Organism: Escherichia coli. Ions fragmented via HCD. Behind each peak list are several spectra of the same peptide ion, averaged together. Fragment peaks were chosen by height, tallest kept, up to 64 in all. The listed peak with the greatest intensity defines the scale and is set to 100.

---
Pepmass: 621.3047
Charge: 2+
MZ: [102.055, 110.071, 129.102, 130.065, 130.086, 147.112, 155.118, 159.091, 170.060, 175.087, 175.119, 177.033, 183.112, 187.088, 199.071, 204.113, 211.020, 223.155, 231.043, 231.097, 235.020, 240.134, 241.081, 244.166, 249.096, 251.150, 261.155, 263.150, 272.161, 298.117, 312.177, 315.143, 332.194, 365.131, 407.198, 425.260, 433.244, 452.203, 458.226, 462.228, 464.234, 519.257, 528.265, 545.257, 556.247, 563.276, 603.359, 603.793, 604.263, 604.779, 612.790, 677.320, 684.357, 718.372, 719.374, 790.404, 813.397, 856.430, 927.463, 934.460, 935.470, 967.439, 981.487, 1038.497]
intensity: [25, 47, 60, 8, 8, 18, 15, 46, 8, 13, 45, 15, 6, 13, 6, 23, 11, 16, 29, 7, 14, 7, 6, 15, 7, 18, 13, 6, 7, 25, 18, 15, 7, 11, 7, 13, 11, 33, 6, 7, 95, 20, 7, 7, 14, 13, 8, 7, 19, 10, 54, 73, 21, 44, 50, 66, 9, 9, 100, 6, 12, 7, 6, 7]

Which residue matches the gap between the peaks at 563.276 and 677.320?
Peak-to-peak difference 114.044; matches asparagine (N), residue mass 114.043.

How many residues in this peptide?
10 amino acid residues.

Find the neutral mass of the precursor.
Neutral mass = 2 × (m/z − 1.00728) = 1240.595 Da.

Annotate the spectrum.
175.12,y1+
462.23,y4+
563.28,y5+
677.32,y6+
790.40,y7+
927.46,y8+
464.23,y8++
528.27,y9++
315.14,b2+
452.20,b3+
1038.50,y9-NH3+
519.26,y9-H2O++
298.12,b2-NH3+
612.79,prec-NH3++
223.16,HI-CO internal
251.15,HI internal
102.06,imm E
110.07,imm H
159.09,imm W

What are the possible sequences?
WQHINTSAER (confidence 0.99)